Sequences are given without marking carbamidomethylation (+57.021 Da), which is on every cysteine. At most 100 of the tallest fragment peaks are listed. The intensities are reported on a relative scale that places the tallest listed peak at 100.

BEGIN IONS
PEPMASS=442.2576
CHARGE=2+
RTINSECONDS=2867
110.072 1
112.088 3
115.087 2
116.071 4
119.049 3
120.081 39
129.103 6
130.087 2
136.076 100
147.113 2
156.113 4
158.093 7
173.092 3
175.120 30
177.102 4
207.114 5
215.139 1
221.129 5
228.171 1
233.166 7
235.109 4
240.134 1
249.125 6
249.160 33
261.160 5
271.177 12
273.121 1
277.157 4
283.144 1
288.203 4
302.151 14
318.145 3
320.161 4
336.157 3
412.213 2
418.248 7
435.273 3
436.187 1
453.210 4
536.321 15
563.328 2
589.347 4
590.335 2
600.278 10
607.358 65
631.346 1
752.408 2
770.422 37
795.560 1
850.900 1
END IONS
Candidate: IYATFLR 99%
Chemical formula: C43H66N10O10
Share of listed intensity explained: 88%
Cleavages seen: 6 of 6
Protein match: Outer membrane protein (HMPREF9195_01346, A0AA87NLU8)
Labelled peaks: 136.076 immonium Y | 607.358 y5 | 120.081 immonium F | 770.422 y6 | 249.160 a2 | 175.120 y1 | 536.321 y4 | 302.151 ATF-H2O internal | 271.177 y2-NH3 | 158.093 y1-NH3 | 418.248 y3-NH3 | 233.166 FL-CO internal | 249.125 TF internal | 207.114 YA-CO internal | 221.129 TF-CO internal | 261.160 FL internal | 589.347 y5-H2O | 277.157 b2 | 320.161 ATF internal | 235.109 YA internal | 288.203 y2 | 173.092 AT internal | 318.145 YAT-H2O internal | 112.088 immonium R-NH3 | 435.273 y3 | 336.157 YAT internal | 590.335 y5-NH3 | 752.408 y6-H2O

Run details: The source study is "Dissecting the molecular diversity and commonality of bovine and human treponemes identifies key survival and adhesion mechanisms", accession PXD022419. Enzyme: trypsin. Measurements were performed with Q Exactive as the instrument.